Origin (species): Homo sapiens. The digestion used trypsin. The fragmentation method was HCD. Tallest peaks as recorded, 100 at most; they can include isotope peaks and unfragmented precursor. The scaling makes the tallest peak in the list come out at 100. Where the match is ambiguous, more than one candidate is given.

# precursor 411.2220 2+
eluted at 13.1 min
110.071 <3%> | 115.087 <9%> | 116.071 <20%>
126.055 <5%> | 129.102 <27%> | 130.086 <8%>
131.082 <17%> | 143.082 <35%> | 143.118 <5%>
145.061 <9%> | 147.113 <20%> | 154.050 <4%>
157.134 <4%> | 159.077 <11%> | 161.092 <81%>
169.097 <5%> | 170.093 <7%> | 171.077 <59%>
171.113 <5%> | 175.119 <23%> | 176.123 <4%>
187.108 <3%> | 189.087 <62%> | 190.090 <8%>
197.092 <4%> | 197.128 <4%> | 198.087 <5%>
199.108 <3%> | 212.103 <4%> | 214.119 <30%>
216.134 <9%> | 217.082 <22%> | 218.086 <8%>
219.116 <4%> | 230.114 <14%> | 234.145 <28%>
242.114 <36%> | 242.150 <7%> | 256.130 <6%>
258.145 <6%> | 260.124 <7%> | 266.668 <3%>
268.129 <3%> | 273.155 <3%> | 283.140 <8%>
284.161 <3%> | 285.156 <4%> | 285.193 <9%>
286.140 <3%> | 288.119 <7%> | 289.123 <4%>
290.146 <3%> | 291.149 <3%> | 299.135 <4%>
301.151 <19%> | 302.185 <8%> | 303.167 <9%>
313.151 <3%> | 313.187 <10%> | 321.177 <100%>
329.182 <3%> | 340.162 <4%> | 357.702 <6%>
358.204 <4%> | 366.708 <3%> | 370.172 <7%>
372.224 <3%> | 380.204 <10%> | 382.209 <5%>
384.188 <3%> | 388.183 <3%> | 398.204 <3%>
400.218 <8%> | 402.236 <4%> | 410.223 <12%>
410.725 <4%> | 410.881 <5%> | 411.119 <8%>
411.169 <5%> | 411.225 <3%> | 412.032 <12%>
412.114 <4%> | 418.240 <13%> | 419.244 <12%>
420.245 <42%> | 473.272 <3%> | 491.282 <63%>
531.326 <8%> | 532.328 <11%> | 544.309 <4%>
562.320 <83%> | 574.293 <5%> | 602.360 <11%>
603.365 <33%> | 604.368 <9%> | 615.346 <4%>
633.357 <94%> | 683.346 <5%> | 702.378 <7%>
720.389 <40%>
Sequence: TSAAAVSSK
How sure: high
Formula: C33H60N10O14 | Calculated monoisotopic mass: 820.4290 Da | Mass error: +0.5 ppm | Intensity explained: 70% | Cleavages seen: 8 of 8 | Source protein: Dedicator of cytokinesis protein 8 (DOCK8, Q8NF50)
Peaks accounted for:
internal-AA-CO	115.087
y1-H2O	129.102
y1-NH3	130.086
internal-SA-CO	131.082
internal-AA	143.082
internal-AV-CO	143.118
y1	147.113
internal-SA	159.077
a2	161.092
internal-VS-H2O	169.097
b2-H2O	171.077
internal-AV	171.113
internal-VS	187.108
b2	189.087
b2 isotope	190.090
internal-SAA-H2O	212.103
internal-AAA	214.119
y2-H2O	216.134
internal-SAA	230.114
y2	234.145
b3-H2O	242.114
internal-AAV	242.150
internal-AVS	258.145
b3	260.124
internal-SAAA	301.151
y3-H2O	303.167
b4-H2O	313.151
internal-AAAV	313.187
y3	321.177
internal-AAVS	329.182
b5-H2O	384.188
y4-H2O	402.236
precursor²⁺	411.225
y4	420.245
y5-H2O	473.272
y5	491.282
y6-H2O	544.309
y6	562.320
y7-H2O	615.346
y7	633.357
y8-H2O	702.378
y8	720.389